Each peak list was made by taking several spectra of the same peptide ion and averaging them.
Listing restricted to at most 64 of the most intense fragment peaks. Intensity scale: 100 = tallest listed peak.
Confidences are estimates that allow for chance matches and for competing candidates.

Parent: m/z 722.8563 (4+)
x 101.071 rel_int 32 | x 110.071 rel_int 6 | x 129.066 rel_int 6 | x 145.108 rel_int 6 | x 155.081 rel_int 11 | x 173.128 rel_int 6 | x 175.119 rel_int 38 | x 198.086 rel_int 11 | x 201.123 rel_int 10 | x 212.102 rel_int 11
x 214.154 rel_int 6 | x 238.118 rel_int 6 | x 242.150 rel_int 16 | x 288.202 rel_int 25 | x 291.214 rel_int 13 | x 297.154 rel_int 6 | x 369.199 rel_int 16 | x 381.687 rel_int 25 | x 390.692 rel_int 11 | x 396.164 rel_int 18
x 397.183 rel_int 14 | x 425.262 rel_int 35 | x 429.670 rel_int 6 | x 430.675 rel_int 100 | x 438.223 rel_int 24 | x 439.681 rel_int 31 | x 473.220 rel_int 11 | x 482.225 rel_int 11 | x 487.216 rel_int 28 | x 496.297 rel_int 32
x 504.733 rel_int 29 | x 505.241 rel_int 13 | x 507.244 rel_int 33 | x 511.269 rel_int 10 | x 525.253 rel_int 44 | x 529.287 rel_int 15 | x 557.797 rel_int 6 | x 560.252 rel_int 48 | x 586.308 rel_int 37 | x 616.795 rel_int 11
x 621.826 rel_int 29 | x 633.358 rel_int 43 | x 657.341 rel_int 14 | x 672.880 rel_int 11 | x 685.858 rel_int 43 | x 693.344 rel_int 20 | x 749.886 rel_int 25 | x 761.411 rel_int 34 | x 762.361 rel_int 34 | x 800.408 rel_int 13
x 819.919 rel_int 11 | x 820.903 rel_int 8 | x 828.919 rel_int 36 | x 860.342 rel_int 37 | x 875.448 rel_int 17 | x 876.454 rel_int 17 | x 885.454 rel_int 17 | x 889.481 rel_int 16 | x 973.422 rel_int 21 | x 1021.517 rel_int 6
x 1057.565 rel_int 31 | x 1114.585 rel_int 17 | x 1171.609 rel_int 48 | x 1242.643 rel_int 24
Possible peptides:
1) [iTRAQ4plex]-SHS[Phospho]SPASLQLGTGAGAAGGPAQQHAHLR (low)
2) [iTRAQ4plex]-SHSS[Phospho]PASLQLGTGAGAAGGPAQQHAHLR (low)
Source protein: WW domain-containing transcription regulator protein 1 (Wwtr1, Q9EPK5)
Protein positions: 87-114
Taxon: Mus musculus
Peak identities for the first candidate: 175.119 y1+, 288.202 y2+, 425.262 y3+, 496.297 y4+, 633.358 y5+, 761.411 y6+, 889.481 y7+, 1057.565 y9+, 529.287 y9++, 1114.585 y10+, 557.797 y10++, 1171.609 y11+, 586.308 y11++, 1242.643 y12+, 621.826 y12++, 657.341 y13++, 685.858 y14++, 749.886 y16++, 800.408 y17++, 828.919 y18++, 885.454 y19++, 369.199 b2+, 396.164 b6++, 439.681 b7++, 560.252 b9++, 616.795 b10++, 819.919 y18-H2O++, 876.454 y19-H2O++, 438.223 b3-H3PO4+, 525.253 b4-H3PO4+, 693.344 b6-H3PO4+, 860.342 b7-H2O+, 390.692 b7-H3PO4++, 430.675 b7-H2O++, 973.422 b8-H2O+, 487.216 b8-H2O++, 1021.517 b9-H3PO4+, 129.066 internal-GA, 155.081 internal-GP, 173.128 internal-SL-CO, 201.123 internal-SL, 212.102 internal-GGP, 214.154 internal-LQ-CO, 242.150 internal-LQ, 297.154 internal-PAQ, 101.071 imm. Q, 110.071 imm. H, 145.108 whole tag

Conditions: The origin of the sample is Mus musculus. Ion dissociation was performed by HCD.